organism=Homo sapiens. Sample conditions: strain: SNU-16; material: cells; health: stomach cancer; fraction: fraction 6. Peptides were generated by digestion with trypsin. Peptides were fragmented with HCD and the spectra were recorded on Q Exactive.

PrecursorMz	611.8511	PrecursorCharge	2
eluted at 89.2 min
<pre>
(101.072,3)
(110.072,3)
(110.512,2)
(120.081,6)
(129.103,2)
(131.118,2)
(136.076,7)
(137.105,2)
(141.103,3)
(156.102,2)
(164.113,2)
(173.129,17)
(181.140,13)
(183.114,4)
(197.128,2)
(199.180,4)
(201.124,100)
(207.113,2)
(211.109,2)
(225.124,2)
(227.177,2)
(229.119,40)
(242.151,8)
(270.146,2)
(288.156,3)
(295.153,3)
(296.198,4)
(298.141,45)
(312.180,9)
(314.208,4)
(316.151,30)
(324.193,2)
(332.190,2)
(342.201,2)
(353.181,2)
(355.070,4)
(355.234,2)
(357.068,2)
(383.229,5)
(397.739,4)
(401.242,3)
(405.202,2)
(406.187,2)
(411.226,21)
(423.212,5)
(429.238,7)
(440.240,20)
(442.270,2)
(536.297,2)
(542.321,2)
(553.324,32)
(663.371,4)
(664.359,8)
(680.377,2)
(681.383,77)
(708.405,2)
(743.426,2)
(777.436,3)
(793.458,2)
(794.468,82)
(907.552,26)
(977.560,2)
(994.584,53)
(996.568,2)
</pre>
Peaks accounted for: y1 +R[+6.0201] = 181.14, y2 +M = 312.18, y3 +Q = 440.24, y4 +I = 553.32, y5 +Q = 681.38, y6 +L = 794.47, y6^2+ = 397.74, y7 +L = 907.55, y8 +S = 994.58, b2 +DL = 229.12, b3 +S = 316.15, b4 +L = 429.24, b5 +L = 542.32, y1-NH3 = 164.11, y2-NH3 = 295.15, y3-NH3 = 423.21, y4-NH3 = 536.30, y5-NH3 = 664.36, y6-NH3 = 777.44, y8-NH3 = 977.56, b2-H2O = 211.11, b3-H2O = 298.14, b4-H2O = 411.23, a2 = 201.12, a3 = 288.16, a4 = 401.24, int LL-CO = 199.18, int LL = 227.18, int LQ = 242.15, int LSL-H2O = 296.20, int LSL = 314.21, int LLQ = 355.23, int SLLQ = 442.27, imm Q = 101.07
Sequence: DLSLLQIQMR[+6.0201]
Confidence in the match: high
Molecular formula: C46[13C]6H93N15O16S | Monoisotopic mass: 1221.6847 Da | Precursor error: +2.4 ppm | Bond coverage: 8 of 9 | Measured neutral mass: 1221.688 Da